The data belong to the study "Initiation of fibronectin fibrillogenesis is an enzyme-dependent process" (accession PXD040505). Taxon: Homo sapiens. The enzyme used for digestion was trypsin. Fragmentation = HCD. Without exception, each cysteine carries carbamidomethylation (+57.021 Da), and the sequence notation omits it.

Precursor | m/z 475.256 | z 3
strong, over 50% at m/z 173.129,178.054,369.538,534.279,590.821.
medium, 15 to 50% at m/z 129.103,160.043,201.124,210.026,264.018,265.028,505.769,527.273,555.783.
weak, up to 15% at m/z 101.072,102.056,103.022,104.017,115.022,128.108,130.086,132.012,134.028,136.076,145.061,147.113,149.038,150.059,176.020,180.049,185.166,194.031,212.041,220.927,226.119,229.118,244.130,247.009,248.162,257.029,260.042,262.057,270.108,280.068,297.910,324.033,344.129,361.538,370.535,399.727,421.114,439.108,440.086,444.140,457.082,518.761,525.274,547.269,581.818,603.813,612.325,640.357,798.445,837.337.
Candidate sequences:
1. (carb)-TVIGPDGHKEVTK - fairly high
Modifications: carbamylation on the N-terminus
Intensity explained: 28%
Bond coverage: 7 of 12
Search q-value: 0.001
Source protein: Fibrinogen alpha chain (FGA, P02671)
Protein positions: 468-480
Species: Homo sapiens
Precursor neutral mass: 1422.746 Da
Residues whose order the peaks leave open: P5-D6, G7-V11
Ions assigned: y10^2 534.279; y11^2 590.821; y9^2 505.769; y1-H2O 129.103; b2-H2O 226.119; y1 147.113; y2 248.162; b1 145.061; y10-H2O^2 525.274; y1-NH3 130.086; y12^2 640.357; imm(E) 102.056; y7^2 399.727; b2 244.130; int GPD 270.108; y7 798.445; y11-H2O^2 581.818